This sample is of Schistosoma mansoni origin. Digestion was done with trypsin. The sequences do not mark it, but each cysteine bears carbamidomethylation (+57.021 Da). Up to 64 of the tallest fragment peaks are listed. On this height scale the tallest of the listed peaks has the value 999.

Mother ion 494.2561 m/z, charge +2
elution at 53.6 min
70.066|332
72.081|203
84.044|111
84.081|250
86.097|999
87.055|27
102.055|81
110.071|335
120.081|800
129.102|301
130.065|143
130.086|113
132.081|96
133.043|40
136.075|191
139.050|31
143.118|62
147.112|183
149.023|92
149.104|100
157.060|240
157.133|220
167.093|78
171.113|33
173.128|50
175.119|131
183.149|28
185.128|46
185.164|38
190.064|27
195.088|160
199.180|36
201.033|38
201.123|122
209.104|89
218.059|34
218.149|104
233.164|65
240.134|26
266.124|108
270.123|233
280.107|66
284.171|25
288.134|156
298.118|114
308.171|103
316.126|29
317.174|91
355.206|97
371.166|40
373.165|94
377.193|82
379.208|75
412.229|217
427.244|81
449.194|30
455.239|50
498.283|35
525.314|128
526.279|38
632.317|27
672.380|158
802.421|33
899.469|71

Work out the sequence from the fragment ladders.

Precursor: m/z 494.2561; charge: 2+; neutral mass: 986.498 Da.

For the y series, read from the C-terminus and start from water plus a proton (19.018):
y1 147.112: +128.094 = K
y2 218.149: +71.037 = A
y3 355.206: +137.057 = H
y4 412.229: +57.023 = G
y5 525.314: +113.085 = L/I
y6 672.380: +147.066 = F
Remainder from the last y ion to MH+: 315.12 = a gap that could be E + W

These singly charged ions give only part of the sequence: <gap 315.12>FLGHAK. I and L are not distinguished.

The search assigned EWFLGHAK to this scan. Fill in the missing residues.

315.12 = EW (calculated 315.122)
Total: 986.497 Da calculated, 986.498 Da from the precursor.

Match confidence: confident
Matched peaks:
y1 147.11
y2 218.15
y3 355.21
y4 412.23
y5 525.31
y6 672.38
b2 316.13
y1-H2O 129.10
y1-NH3 130.09
y2-NH3 201.12
b2-H2O 298.12
a1 102.06
a2 288.13
int(LG-CO) 143.12
int(GH-CO) 167.09
int(LG) 171.11
int(GH) 195.09
int(HA) 209.10
int(GHA) 266.12
int(LGH) 308.17
int(LGHA) 379.21
int(FLGH) 455.24
immonium E-H2O 84.04
immonium K-NH3 84.08
immonium L/I 86.10
immonium H 110.07
immonium F 120.08